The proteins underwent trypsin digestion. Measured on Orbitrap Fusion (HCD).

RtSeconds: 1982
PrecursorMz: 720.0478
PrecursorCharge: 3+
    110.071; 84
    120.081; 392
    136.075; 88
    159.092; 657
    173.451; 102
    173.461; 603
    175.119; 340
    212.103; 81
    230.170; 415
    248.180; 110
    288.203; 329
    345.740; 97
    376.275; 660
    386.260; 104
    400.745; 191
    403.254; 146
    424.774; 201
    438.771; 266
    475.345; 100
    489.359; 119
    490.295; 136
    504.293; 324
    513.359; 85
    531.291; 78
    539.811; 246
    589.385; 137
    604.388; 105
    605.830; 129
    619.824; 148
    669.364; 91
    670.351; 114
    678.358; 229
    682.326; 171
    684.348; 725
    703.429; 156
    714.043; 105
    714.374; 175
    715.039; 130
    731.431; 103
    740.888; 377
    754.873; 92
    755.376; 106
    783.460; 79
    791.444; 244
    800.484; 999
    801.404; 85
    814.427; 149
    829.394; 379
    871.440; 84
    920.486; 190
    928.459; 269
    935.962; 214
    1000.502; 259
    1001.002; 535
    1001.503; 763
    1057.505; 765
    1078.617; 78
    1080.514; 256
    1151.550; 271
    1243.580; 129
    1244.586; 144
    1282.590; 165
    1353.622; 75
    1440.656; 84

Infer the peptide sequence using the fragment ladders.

The precursor appears at m/z 720.0478 with charge 3+; its neutral mass is 2157.122 Da.

For the y series, read from the C-terminus and start from water plus a proton (19.018):
y1 175.119: +156.101 = R
y2 288.203: +113.084 = L/I
y4 531.291: +243.088 = a gap (could be D + Q, or E + N, or G + W, in either order)
y5 678.358: +147.067 = F
y6 791.444: +113.086 = L/I
y7 920.486: +129.042 = E
y8 1080.514: +160.028 = C(+57.02)
y9 1151.550: +71.036 = A
y10 1282.590: +131.040 = M
y11 1353.622: +71.032 = A
y12 1440.656: +87.034 = S
Final y -> MH+: 717.47 = a gap (could be K(+229.16) + M, after taking off the terminal +229.16, in either order)

Sequence with mass gaps: {717.47}SAMAC(+57.02)ELF{243.088}LR. Any L could be I.

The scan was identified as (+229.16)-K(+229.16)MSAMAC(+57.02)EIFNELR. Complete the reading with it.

Gap 717.47 -> (+229.16)-K(+229.16)M (717.461)
Gap 243.088 -> NE (243.086)
Calculated mass 2157.115 Da; observed 2157.122 Da.

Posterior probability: 0.99
Labelled peaks: b8(2+) 684.348, tag ion 230.170, immonium F 120.081, b9(2+) 740.888, y1 175.119, y2 288.203, b5(2+) 504.293, y9 1151.550, b4(2+) 438.771, y8 1080.514, b6(2+) 539.811, y6 791.444, y5 678.358, b12(2+) 935.962, y7 920.486, parent-NH3(3+) 714.374, y10 1282.590, b10(2+) 814.427, b7(2+) 619.824, b3(2+) 403.254, parent-H2O(3+) 714.043, b11(2+) 871.440, y12 1440.656, b6 1078.617, y4 531.291, y11 1353.622